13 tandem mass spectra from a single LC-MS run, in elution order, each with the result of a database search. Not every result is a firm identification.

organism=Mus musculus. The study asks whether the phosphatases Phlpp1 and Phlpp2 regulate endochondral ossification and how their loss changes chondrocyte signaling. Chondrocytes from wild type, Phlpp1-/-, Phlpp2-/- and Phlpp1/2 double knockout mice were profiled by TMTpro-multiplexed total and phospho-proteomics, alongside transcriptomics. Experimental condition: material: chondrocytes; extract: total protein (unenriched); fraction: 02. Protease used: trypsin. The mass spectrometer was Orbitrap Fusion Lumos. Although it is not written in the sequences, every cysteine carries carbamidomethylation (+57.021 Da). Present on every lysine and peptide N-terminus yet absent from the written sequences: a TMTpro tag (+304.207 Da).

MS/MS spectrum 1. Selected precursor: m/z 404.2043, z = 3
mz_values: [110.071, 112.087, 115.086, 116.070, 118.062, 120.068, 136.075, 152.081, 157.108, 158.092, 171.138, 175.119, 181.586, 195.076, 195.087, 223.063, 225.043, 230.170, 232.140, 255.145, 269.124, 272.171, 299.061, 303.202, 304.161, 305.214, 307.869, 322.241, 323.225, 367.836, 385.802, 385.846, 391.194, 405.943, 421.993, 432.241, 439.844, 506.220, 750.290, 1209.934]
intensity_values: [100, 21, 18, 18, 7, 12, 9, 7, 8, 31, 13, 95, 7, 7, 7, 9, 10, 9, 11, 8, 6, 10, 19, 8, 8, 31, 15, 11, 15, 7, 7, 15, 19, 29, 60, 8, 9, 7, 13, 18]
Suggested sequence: RDEDSER
Match confidence: 99%
Calculated monoisotopic mass: 1209.5910 Da
Precursor neutral mass: 1209.591 Da
Peaks accounted for: 112.087 R-NH3 immonium, 157.108 y1-H2O, 158.092 y1-NH3, 175.119 y1, 304.161 y2, 305.214 tag ion, 391.194 y3, 506.220 y4, 750.290 y6

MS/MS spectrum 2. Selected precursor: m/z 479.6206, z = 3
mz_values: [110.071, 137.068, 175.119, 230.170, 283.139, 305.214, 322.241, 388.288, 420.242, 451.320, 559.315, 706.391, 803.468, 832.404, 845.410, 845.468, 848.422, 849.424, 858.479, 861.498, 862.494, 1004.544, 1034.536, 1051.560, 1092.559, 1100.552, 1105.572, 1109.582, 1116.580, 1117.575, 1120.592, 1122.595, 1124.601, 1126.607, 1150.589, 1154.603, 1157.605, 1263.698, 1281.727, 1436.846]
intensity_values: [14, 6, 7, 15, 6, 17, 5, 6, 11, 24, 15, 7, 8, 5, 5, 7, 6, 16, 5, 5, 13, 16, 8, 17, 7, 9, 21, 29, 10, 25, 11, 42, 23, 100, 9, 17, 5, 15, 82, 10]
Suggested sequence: DRPGQQK
Match confidence: 90%
Calculated monoisotopic mass: 1435.8393 Da
Precursor neutral mass: 1435.840 Da
Peaks accounted for: 305.214 tag ion, 420.242 b1, 451.320 y1, 559.315 b2-NH3, 858.479 b5, 861.498 y5, 1436.846 prec

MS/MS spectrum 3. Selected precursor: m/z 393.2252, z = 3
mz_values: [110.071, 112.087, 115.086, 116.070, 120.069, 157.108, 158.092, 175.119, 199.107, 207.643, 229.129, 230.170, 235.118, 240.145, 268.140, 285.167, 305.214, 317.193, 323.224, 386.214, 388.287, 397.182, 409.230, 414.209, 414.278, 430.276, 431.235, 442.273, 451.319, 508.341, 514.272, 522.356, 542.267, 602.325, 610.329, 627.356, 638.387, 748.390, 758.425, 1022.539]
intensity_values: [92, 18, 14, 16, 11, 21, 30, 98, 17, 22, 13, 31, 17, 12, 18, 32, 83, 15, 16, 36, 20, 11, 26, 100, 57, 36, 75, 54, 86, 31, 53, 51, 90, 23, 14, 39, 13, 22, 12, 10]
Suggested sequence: DRGDLAAR
Match confidence: 99%
Calculated monoisotopic mass: 1176.6536 Da
Precursor neutral mass: 1176.654 Da
Peaks accounted for: 112.087 R-NH3 immonium, 157.108 y1-H2O, 158.092 y1-NH3, 175.119 y1, 229.129 y2-NH3, 305.214 tag ion, 317.193 y3, 430.276 y4, 602.325 y6, 748.390 b4, 758.425 y7

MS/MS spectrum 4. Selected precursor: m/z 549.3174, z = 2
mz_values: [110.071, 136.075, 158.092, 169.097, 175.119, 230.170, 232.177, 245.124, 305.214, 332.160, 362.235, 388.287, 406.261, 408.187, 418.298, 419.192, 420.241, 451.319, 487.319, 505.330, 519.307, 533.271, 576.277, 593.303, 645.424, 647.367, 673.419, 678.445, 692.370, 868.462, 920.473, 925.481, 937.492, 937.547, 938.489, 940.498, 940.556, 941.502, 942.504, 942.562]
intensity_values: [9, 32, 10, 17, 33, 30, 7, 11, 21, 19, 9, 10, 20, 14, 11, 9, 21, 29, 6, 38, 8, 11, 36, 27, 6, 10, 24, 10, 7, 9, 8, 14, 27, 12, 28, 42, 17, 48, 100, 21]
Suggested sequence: TVPAYSR
Match confidence: 98%
Calculated monoisotopic mass: 1096.6201 Da
Precursor neutral mass: 1096.620 Da
Peaks accounted for: 136.075 Y immonium, 158.092 y1-NH3, 175.119 y1, 245.124 y2-NH3, 305.214 tag ion, 332.160 int. PAY, 406.261 b1, 408.187 y3-NH3, 419.192 int. PAYS, 487.319 b2-H2O, 505.330 b2, 576.277 y5-NH3, 593.303 y5, 645.424 a4, 673.419 b4, 692.370 y6

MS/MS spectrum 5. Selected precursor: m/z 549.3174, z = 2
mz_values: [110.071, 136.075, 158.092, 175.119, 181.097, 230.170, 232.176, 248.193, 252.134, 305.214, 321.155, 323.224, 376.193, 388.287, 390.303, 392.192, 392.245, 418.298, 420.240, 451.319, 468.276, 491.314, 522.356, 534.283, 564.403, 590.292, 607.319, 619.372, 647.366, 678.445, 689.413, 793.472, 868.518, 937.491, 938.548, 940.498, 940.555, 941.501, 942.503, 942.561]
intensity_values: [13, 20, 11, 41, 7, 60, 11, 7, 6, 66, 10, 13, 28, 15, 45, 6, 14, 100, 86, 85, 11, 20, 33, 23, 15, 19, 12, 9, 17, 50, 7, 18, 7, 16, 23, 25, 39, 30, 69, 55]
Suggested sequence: SVPTAYR
Match confidence: 90%
Calculated monoisotopic mass: 1096.6201 Da
Precursor neutral mass: 1096.620 Da
Peaks accounted for: 136.075 Y immonium, 158.092 y1-NH3, 175.119 y1, 305.214 tag ion, 321.155 y2-NH3, 392.192 y3-NH3, 392.245 b1, 491.314 b2, 590.292 y5-NH3, 607.319 y5, 689.413 b4

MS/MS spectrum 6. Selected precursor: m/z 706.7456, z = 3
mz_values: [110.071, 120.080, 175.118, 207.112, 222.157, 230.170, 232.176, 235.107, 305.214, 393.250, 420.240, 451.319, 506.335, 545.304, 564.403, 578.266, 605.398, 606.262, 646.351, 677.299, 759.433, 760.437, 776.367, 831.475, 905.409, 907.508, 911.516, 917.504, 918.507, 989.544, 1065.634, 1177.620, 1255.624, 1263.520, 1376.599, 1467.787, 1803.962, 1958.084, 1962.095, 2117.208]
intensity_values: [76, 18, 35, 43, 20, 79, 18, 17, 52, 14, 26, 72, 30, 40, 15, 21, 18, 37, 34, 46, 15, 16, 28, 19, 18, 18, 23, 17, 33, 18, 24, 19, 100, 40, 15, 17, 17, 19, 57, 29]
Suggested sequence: DKVDETGNSLK
Match confidence: 90%
Calculated monoisotopic mass: 2117.2150 Da
Precursor neutral mass: 2117.215 Da
Peaks accounted for: 305.214 tag ion, 420.240 b1, 451.319 y1, 564.403 y2, 1467.787 b8

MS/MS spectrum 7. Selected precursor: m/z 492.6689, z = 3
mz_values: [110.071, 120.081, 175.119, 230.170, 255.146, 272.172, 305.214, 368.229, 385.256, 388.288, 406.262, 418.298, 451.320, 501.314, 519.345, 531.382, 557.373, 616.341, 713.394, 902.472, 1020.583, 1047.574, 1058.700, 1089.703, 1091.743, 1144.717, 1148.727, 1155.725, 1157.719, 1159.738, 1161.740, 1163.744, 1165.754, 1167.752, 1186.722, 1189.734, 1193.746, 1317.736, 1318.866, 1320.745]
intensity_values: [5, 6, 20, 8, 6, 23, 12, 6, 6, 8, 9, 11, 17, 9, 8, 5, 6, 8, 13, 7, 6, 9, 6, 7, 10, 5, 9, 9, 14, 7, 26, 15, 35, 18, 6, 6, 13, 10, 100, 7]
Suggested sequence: LLQKPLR
Match confidence: 90%
Calculated monoisotopic mass: 1474.9845 Da
Precursor neutral mass: 1474.985 Da
Peaks accounted for: 175.119 y1, 305.214 tag ion, 368.229 y3-NH3, 385.256 y3, 418.298 b1, 531.382 b2, 1058.700 y6, 1091.743 b4

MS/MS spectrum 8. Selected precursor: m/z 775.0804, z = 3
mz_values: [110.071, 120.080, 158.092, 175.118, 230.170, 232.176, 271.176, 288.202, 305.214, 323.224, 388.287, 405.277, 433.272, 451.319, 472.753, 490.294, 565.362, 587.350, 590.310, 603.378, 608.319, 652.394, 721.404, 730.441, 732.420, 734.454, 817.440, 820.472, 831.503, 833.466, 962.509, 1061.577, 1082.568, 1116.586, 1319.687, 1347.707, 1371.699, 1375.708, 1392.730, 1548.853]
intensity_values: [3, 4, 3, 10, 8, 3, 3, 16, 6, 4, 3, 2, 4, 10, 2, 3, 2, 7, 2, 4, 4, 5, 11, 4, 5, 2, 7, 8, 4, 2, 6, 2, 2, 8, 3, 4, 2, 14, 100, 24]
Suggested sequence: ESSLVFDSQSSSISNK
Match confidence: 90%
Calculated monoisotopic mass: 2322.2200 Da
Precursor neutral mass: 2322.219 Da
Peaks accounted for: 120.080 F immonium, 305.214 tag ion, 451.319 y1, 565.362 y2, 590.310 b3-H2O, 608.319 b3, 652.394 y3, 721.404 b4, 820.472 b5, 1082.568 b7
Likely co-fragmented peptide: QGLETEVAELR/2 at m/z 774.93, with 175.118 y1, 288.202 y2, 490.294 b2, 587.350 y5, 603.378 b3, 732.420 b4, 817.440 y7, 833.466 b5, 962.509 b6, 1061.577 b7, 1116.586 y10

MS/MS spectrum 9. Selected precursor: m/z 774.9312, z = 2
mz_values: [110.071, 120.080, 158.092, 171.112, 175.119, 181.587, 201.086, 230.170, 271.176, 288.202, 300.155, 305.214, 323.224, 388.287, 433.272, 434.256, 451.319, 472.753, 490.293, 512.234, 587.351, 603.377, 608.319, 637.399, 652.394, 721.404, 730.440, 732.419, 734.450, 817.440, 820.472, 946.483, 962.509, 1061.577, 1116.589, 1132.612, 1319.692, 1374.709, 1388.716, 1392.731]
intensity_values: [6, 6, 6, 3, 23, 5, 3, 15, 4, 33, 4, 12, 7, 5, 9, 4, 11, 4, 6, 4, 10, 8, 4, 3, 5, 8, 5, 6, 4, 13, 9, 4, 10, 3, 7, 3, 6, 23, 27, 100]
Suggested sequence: QGLETEVAELR
Match confidence: 99%
Calculated monoisotopic mass: 1547.8480 Da
Precursor neutral mass: 1547.848 Da
Peaks accounted for: 158.092 y1-NH3, 175.119 y1, 271.176 y2-NH3, 288.202 y2, 300.155 int. GLE, 305.214 tag ion, 433.272 b1, 490.293 b2, 587.351 y5, 603.377 b3, 732.419 b4, 817.440 y7, 946.483 y8, 962.509 b6, 1061.577 b7, 1116.589 y10, 1132.612 b8

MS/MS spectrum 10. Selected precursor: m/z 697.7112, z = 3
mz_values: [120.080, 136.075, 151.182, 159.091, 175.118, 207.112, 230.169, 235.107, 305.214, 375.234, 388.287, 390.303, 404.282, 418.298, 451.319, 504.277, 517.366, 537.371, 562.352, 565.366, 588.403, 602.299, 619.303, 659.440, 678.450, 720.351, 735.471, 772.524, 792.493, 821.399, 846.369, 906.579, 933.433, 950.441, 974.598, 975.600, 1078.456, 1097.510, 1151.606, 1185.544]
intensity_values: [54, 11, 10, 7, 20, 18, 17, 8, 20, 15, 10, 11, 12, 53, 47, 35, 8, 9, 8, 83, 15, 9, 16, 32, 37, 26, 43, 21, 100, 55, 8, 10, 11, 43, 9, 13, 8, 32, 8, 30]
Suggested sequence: VIAALLQTMEDQGNQR
Match confidence: 90%
Calculated monoisotopic mass: 2090.1115 Da
Precursor neutral mass: 2090.112 Da
Peaks accounted for: 175.118 y1, 305.214 tag ion, 404.282 b1, 517.366 b2, 588.403 b3, 602.299 y5, 659.440 b4, 772.524 b5, 846.369 y7, 1078.456 y9
Likely co-fragmented peptide: LFIGGLSFETTDESLR/3 at m/z 697.04, with 375.234 y3, 504.277 y4, 565.366 b2, 619.303 y5, 678.450 b3, 720.351 y6, 735.471 b4, 792.493 b5, 821.399 y7, 950.441 y8, 1097.510 y9

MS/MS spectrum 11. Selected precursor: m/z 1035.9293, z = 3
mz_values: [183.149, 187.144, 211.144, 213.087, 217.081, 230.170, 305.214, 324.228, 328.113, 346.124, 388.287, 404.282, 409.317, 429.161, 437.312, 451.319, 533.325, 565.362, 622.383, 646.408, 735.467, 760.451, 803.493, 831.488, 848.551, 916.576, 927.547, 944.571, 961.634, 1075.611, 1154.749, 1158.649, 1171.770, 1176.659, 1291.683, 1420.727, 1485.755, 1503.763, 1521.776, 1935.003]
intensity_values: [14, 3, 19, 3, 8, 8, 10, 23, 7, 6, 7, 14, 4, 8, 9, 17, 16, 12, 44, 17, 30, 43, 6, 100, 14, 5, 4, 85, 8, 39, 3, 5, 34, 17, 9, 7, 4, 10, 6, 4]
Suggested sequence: VELNALMTDETISNVPILILGNK
Match confidence: 99%
Calculated monoisotopic mass: 3104.7652 Da
Precursor neutral mass: 3104.766 Da
Peaks accounted for: 183.149 int. PI-CO, 211.144 int. PI, 217.081 int. TD, 305.214 tag ion, 324.228 int. PIL, 328.113 int. TDE-H2O, 346.124 int. TDE, 404.282 b1, 437.312 int. PILI, 451.319 y1, 533.325 b2, 565.362 y2, 622.383 y3, 646.408 b3, 735.467 y4, 760.451 b4, 803.493 a5, 831.488 b5, 848.551 y5, 916.576 a6, 927.547 b6-NH3, 944.571 b6, 961.634 y6, 1075.611 b7, 1154.749 y8-NH3, 1158.649 b8-H2O, 1171.770 y8, 1176.659 b8, 1291.683 b9, 1420.727 b10, 1503.763 b11-H2O, 1521.776 b11, 1935.003 b15

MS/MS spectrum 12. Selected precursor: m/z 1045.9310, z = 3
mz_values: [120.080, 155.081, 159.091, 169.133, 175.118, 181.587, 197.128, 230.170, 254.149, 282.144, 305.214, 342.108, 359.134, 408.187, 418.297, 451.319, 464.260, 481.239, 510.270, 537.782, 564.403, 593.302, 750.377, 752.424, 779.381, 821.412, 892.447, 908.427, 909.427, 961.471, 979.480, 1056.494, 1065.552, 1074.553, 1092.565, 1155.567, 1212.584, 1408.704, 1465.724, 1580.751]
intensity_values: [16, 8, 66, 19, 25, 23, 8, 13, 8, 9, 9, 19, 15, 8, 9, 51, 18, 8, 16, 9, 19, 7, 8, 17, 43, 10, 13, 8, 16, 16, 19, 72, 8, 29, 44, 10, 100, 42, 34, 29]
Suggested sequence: EGVCAASLPTTMGVVAGILVQNVLK
Match confidence: 90%
Calculated monoisotopic mass: 3134.7693 Da
Precursor neutral mass: 3134.771 Da
Peaks accounted for: 305.214 tag ion, 451.319 y1, 564.403 y2, 750.377 b4, 821.412 b5, 892.447 b6, 961.471 b7-H2O, 979.480 b7, 1074.553 b8-H2O, 1092.565 b8

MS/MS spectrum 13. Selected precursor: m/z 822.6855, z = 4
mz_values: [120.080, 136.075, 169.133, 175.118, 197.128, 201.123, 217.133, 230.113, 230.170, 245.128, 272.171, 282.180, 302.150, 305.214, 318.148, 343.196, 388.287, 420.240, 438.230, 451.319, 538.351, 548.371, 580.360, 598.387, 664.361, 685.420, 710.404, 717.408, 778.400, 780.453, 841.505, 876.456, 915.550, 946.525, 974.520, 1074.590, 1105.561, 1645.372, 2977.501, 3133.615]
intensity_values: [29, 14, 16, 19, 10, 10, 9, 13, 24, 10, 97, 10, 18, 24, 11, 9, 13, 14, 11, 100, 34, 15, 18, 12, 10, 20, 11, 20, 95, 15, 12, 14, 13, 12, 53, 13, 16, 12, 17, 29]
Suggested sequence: DPSLVVTGEALDALFDVFADGEAAEK
Match confidence: 60%
Precursor neutral mass: 3286.713 Da
Peaks accounted for: 120.080 F immonium, 305.214 tag ion, 420.240 b1, 451.319 y1, 580.360 y2, 717.408 b4, 915.550 b6